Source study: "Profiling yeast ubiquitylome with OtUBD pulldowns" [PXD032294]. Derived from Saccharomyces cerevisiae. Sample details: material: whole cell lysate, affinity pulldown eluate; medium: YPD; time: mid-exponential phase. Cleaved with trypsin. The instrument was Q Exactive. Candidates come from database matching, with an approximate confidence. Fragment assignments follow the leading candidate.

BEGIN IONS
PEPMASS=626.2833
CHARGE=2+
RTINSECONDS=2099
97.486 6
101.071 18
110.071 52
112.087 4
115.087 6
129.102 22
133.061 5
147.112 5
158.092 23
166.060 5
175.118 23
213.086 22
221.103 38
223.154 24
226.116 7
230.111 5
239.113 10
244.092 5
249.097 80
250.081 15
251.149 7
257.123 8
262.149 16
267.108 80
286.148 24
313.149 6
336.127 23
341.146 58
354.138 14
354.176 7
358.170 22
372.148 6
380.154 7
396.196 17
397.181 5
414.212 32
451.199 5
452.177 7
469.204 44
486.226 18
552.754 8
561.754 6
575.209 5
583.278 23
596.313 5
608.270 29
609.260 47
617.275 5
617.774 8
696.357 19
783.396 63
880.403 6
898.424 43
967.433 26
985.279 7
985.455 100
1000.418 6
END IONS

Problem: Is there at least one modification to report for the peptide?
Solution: Yes, list deamidation on N4.

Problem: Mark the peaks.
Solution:
H immonium 110.071
R-NH3 immonium 112.087
y1-NH3 158.092
y1 175.118
a2 239.113
b2-H2O 249.097
y2 262.149
b2 267.108
b3-H2O 336.127
b3 354.138
y10-H2O++ 552.754
y10++ 561.754
p-H2O++ 617.275
p-NH3++ 617.774
y6 696.357
y7 783.396
y8-H2O 880.403
y8 898.424
y9 985.455

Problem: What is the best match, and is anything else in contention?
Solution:
1) EHSN[+0.9840]SGTYISR	0.99

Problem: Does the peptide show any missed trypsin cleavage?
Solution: The peptide contains none.

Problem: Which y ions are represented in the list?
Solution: y1, y2, y6, y7, y8, y9 and y10.